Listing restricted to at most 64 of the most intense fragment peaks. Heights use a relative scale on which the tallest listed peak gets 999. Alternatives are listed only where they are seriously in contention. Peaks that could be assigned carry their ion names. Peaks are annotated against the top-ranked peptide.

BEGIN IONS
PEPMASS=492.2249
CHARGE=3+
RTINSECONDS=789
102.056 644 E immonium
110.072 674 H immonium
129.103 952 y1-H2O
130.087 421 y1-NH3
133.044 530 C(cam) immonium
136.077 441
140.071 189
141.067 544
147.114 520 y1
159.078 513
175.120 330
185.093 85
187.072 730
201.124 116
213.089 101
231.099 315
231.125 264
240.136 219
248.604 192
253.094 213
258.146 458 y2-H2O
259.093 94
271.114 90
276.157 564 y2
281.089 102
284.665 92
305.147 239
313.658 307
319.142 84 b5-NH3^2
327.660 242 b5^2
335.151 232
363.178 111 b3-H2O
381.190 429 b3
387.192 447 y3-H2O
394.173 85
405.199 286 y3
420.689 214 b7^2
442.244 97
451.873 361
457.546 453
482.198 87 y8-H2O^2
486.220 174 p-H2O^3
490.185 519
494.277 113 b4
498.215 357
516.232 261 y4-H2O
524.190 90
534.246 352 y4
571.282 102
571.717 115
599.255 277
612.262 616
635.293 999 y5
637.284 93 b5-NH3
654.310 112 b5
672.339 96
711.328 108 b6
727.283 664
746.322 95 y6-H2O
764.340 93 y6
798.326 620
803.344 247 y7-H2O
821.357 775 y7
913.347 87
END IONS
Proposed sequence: KHN[+0.9840]LC[+57.0215]GETEEEK (prob. 99%)
Explained intensity: 50%
Order not fixed by the main ion series: K1-N3

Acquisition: Taxon: Homo sapiens. Sample conditions: method: Q Exactive, LC-MS/MS. The digest was prepared with trypsin. Tandem mass spectra were obtained by HCD.